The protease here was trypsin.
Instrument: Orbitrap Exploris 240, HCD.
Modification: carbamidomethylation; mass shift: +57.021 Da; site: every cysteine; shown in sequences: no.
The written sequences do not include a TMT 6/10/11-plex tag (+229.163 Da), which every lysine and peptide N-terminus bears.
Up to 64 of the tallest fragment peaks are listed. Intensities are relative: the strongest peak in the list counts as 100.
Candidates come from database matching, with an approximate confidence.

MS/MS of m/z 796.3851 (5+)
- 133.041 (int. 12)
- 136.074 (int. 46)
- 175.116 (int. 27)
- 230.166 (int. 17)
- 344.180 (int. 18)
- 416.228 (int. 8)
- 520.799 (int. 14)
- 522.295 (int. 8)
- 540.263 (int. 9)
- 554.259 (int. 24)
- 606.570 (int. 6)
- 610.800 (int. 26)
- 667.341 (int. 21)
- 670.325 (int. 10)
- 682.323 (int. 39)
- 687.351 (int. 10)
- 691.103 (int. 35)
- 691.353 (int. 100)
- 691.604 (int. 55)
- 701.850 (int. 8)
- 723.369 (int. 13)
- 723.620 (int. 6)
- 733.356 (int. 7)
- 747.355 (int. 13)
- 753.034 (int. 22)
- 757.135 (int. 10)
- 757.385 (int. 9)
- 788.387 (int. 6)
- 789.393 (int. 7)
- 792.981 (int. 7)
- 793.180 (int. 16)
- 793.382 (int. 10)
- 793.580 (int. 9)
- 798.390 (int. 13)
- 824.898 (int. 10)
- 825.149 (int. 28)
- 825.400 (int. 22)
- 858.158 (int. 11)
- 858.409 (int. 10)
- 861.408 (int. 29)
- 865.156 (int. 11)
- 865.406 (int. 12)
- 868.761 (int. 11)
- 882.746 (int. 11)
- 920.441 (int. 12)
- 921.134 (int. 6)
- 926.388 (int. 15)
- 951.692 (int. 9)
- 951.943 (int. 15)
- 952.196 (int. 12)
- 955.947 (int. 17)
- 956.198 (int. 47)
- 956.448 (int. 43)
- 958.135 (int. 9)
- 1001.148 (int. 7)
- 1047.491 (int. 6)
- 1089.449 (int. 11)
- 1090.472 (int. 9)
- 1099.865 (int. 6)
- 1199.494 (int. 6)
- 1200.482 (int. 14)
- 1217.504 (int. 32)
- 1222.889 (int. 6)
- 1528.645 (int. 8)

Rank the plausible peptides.
1. ADRDQYELLCLDNTRKPVDQYEDCYLAR (99%)

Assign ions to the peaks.
133.041: immonium C(cam), 136.074: immonium Y, 175.116: y1, 230.166: intact tag, 344.180: b4 2+, 416.228: b2, 522.295: y4, 554.259: b7 2+, 610.800: b8 2+, 667.341: b9 2+, 670.325: b4-NH3, 682.323: y5, 687.351: b4, 747.355: b10 2+, 753.034: y16 3+, 792.981: precursor-NH3 5+, 793.180: precursor-NH3 5+ M+1, 793.382: precursor-NH3 5+ M+2, 793.580: precursor-NH3 5+ M+3, 861.408: b12 2+, 921.134: b19 3+, 926.388: y7, 1089.449: y8, 1199.494: y9-H2O, 1200.482: y9-NH3, 1217.504: y9, 1528.645: y12